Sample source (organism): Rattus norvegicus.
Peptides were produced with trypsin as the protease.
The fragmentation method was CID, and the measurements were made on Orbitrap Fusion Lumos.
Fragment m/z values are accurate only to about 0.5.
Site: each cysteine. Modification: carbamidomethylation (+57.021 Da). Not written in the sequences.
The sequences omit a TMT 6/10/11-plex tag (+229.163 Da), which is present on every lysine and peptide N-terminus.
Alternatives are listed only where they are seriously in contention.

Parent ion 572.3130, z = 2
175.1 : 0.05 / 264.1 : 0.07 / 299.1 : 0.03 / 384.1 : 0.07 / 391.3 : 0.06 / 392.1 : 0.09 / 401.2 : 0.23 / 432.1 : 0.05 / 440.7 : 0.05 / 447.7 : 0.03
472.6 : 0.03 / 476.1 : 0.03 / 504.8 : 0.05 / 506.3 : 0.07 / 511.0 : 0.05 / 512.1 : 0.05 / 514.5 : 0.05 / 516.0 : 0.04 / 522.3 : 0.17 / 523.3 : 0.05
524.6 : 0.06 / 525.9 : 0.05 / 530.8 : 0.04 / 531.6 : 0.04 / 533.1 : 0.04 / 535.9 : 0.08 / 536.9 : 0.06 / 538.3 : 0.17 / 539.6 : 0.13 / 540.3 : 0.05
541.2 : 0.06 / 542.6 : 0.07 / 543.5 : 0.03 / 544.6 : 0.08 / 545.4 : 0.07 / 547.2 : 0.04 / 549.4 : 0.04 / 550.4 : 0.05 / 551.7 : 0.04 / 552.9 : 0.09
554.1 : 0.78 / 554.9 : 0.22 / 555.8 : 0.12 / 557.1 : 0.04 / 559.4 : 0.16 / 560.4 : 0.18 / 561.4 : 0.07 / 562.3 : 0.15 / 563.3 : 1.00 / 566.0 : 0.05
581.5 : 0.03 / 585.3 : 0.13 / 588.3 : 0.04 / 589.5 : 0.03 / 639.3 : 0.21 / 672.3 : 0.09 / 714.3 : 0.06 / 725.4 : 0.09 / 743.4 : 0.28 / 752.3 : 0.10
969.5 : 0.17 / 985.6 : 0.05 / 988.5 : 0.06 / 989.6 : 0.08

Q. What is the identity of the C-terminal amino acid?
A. R = arginine.

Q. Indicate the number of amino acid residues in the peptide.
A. Its length is 8 residues.

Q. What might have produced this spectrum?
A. {"AEELAPER": "98%"}

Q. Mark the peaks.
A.
m/z 175.1: y1+
m/z 401.2: y3+
m/z 585.3: y5+
m/z 714.3: y6+
m/z 559.4: b3+
m/z 672.3: b4+
m/z 743.4: b5+
m/z 969.5: b7+
m/z 384.1: y3-NH3+
m/z 541.2: b3-H2O+
m/z 725.4: b5-H2O+
m/z 563.3: precursor-H2O++

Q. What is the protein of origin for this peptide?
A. Betaine--homocysteine S-methyltransferase 1 (Bhmt, O09171), residues 311 to 318; number of other genes with the same peptide: 2.